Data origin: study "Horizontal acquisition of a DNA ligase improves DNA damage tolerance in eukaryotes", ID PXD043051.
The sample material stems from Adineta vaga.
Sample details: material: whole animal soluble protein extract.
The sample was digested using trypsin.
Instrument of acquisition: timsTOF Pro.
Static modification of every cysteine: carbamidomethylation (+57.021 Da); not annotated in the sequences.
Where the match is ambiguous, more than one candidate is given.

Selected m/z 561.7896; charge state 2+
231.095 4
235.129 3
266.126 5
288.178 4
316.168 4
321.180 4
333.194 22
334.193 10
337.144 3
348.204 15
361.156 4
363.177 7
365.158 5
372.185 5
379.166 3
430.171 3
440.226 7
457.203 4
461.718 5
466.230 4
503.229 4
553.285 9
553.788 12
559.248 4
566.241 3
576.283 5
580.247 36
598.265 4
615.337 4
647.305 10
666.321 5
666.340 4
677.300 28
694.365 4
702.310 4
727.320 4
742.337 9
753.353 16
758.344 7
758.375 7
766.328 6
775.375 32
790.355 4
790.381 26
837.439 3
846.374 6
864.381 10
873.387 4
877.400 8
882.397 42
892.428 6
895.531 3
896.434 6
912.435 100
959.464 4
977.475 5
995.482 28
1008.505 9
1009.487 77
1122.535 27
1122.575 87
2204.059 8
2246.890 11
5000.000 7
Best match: LPHQAQDWK (high, 99%)
Theoretical neutral mass: 1121.5618 Da
Share of listed intensity explained: 51%
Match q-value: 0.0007
Observed mass: 1121.565 Da
Matched peaks:
- 912.435: y7
- 1122.575: prec
- 1009.487: y8
- 775.375: y6
- 677.300: int(PHQAQD)
- 790.381: b7
- 333.194: y2
- 348.204: b3
- 363.177: int(PHQ)
- 758.344: y6-NH3
- 576.283: y4
- 559.248: y4-NH3
- 316.168: y2-NH3
- 430.171: int(QDW)
Probably mixed in: KLESATGFDR, 2+, precursor 562.29. Ions: y6 666.321, y7 753.353, y8 882.397, y9 995.482